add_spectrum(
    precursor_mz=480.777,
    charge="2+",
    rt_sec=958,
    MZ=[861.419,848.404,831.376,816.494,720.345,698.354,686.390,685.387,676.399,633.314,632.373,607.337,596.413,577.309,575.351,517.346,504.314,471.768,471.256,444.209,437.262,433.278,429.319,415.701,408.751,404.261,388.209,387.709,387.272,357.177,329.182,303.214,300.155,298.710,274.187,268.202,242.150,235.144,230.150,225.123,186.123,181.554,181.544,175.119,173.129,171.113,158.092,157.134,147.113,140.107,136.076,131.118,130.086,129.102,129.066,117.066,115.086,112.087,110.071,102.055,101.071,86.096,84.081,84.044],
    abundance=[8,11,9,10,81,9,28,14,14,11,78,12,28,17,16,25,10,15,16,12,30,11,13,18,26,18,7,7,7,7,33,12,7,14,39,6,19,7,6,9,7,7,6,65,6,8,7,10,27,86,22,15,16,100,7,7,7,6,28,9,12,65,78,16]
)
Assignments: y1 = 175.119 | y2 = 303.214 | y3 = 404.261 | y4 = 517.346 | y5 = 632.373 | y6 = 816.494 | y6++ = 408.751 | y7++ = 437.262 | b3 = 329.182 | b4 = 444.209 | y1-NH3 = 158.092 | a2 = 117.066 | precursor-H2O++ = 471.768 | int GK(+56.03)D = 357.177 | Imm-K-NH3 = 84.081 | Imm-L/I = 86.096 | Imm-R-NH3 = 112.087
Possible identities: {"SGK(+56.03)DLTKR": "90%"}
Modifications: propionylation on K3; Calculated monoisotopic mass: 959.5400 Da; Matched intensity: 37%; Cleavages seen: 7 of 7; Source protein: Protein SET (SET, Q01105); Location: 175-182; Organism: Homo sapiens; Observed mass: 959.539 Da

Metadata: Species listed for the study: Escherichia coli and Homo sapiens. Sample conditions: strain: A549; material: cells; treatment: no fixation; dose: 1 mM labeling reagent; time: 30 min labeling; medium: Ham's F-12K with 10% FBS. The protease used was trypsin. Mass spectrometer: Orbitrap Eclipse. Fragmentation method: HCD.